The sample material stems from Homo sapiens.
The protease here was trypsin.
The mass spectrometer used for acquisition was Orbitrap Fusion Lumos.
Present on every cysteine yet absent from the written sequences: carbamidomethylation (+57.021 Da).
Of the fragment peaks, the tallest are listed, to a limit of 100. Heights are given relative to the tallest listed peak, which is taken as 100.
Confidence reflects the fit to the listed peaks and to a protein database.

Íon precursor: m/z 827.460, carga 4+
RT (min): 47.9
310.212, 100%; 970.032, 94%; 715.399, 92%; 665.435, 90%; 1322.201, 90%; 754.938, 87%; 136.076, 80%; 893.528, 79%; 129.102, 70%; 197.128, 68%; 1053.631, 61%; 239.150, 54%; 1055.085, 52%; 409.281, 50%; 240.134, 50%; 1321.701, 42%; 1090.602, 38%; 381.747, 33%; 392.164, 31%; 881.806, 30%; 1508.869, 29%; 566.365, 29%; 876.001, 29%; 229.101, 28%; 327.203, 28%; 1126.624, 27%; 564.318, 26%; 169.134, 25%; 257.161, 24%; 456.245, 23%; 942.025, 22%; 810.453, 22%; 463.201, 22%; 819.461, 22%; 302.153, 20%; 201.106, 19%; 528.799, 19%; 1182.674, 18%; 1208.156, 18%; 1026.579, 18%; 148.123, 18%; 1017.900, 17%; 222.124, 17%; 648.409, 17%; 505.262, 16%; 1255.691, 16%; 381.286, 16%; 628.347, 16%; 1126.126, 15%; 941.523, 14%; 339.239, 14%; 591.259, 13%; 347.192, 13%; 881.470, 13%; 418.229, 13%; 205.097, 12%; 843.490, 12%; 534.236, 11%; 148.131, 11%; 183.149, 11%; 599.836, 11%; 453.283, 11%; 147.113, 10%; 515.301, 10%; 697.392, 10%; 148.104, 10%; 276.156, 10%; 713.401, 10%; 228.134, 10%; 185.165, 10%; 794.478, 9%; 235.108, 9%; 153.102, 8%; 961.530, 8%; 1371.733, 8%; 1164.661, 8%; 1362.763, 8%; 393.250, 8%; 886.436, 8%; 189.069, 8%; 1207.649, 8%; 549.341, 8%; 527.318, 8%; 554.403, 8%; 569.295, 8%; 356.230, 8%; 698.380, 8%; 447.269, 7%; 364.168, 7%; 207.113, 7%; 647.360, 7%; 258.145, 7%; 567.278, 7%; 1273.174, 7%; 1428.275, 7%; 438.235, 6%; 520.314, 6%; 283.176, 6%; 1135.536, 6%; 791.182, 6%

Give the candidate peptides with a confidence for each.
KQPVIVPMYAAGLGMLEPTKEPLKPLSAAEK
Reliability: 99%

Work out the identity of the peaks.
129.102 y1-H2O, 136.076 immonium Y, 147.113 y1, 169.134 int(PV-CO), 189.069 int(GM), 197.128 int(PV), 201.106 y4-NH3 2+, 207.113 int(YA-CO), 228.134 int(GLG), 229.101 int(PM), 235.108 int(YA), 239.150 b2-H2O, 240.134 b2-NH3, 257.161 b2, 258.145 y2-H2O, 276.156 y2, 302.153 int(LGM), 310.212 int(PVI), 327.203 int(PTK), 339.239 int(PLK), 347.192 y3, 381.747 b7 2+, 392.164 int(PMY), 409.281 int(PVIV), 418.229 y4, 447.269 b8 2+, 453.283 b4, 456.245 int(EPTK), 463.201 int(PMYA), 505.262 y5, 527.318 y10 2+, 528.799 b9 2+, 534.236 int(PMYAA), 549.341 b5-NH3, 564.318 b10 2+, 566.365 b5, 569.295 int(PLSAAE), 591.259 int(PMYAAG), 599.836 b11 2+, 628.347 b12 2+, 648.409 b6-NH3, 665.435 b6, 697.392 y7-H2O, 713.401 b14 2+, 715.399 y7, 754.938 y14 2+, 810.453 y15-H2O 2+, 819.461 y15 2+, 843.490 y8, 876.001 y16 2+, 881.470 y25 3+, 881.806 y25 3+ M+1, 893.528 b8, 941.523 y17 2+, 942.025 y17 2+ M+1, 970.032 y18 2+, 1026.579 y19 2+, 1053.631 y10, 1055.085 y20 2+, 1090.602 y21 2+, 1126.126 y22 2+, 1126.624 y22 2+ M+1, 1164.661 y11-H2O, 1182.674 y11, 1207.649 y23 2+, 1208.156 y23 2+ M+1, 1255.691 b12, 1273.174 y24 2+, 1321.701 y25 2+, 1322.201 y25 2+ M+1, 1508.869 y14

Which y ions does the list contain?
y1, y2, y3, y4, y5, y7, y8, y10, y11, y14, y15, y16, y17, y18, y19, y20, y21, y22, y23, y24 and y25.

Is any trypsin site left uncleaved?
The number of missed sites is 2: after K1 and K20.

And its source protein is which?
Aftiphilin (AFTPH, Q6ULP2), residues 745 to 775.